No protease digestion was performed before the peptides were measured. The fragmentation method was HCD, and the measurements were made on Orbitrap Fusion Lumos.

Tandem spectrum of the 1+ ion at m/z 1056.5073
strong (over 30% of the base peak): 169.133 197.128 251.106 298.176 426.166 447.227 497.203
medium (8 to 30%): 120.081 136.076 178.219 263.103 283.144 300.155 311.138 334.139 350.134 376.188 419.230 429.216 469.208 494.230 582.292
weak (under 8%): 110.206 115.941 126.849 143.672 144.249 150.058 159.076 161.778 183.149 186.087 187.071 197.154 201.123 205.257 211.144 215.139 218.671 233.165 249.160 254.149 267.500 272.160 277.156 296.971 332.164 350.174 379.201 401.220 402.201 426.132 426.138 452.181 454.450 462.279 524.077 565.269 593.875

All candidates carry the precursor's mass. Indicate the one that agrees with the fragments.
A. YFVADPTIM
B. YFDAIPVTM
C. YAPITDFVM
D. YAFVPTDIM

Result: B, YFDAIPVTM. Counting the matched b and y ions gives 2 for A, 7 for B, 2 for C and 1 for D.

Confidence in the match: firm
Peak identities:
120.08: imm(F)
136.08: imm(Y)
150.06: y1
159.08: int. DA-CO
169.13: int. PV-CO
183.15: int. IP-CO
187.07: int. DA
197.13: int. PV
201.12: int. VT
211.14: int. IP
251.11: y2
263.10: int. FD
283.14: a2
298.18: int. PVT
300.16: int. DAI
311.14: b2
332.16: y3-H2O
334.14: int. FDA
350.17: y3
426.17: b3
429.22: y4-H2O
447.23: y4
469.21: a4
497.20: b4